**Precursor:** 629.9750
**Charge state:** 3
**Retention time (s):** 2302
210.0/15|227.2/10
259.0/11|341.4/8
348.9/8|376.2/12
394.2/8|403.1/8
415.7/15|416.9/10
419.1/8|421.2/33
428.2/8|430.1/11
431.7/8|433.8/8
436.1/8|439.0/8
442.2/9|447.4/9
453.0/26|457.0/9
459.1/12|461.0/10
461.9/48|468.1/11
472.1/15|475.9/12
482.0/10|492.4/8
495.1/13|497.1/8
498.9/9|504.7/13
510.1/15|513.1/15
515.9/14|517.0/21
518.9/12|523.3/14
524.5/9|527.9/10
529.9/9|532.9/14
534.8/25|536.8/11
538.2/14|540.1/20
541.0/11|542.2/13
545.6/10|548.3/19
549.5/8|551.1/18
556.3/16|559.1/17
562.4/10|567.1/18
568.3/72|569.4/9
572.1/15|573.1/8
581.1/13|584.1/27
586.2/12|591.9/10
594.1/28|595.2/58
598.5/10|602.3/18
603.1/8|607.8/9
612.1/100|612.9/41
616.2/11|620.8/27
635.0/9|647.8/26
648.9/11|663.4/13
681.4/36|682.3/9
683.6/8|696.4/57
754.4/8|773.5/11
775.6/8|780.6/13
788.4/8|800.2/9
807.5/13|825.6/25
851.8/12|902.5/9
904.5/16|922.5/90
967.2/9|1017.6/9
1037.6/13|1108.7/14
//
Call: (+57.02)-TFDFLVADPETGYTVR (70%)
Measured neutral mass: 1886.903 Da
Marked peaks: 341.4 [b5(2+)], 421.2 [b3], 461.9 [y8(2+)], 568.3 [b4], 569.4 [b4+i], 595.2 [y5], 663.4 [b5-18], 681.4 [b5], 682.3 [b5+i], 696.4 [y6], 825.6 [y7], 922.5 [y8], 1037.6 [y9], 1108.7 [y10]

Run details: Experimental condition: run type: fraction series; organism: Candidatus Nanohaloarchaeum antarcticus with Halorubrum lacusprofundi (enrichment co-culture); material: cells (whole cell protein extract); extract: SDS-PAGE gel slice, in-gel trypsin digest; fraction: gel slice 175-315 kDa. The digest was prepared with trypsin. The instrument in this experiment was Orbitrap Fusion Lumos. Fragment m/z values are accurate only to about 0.5.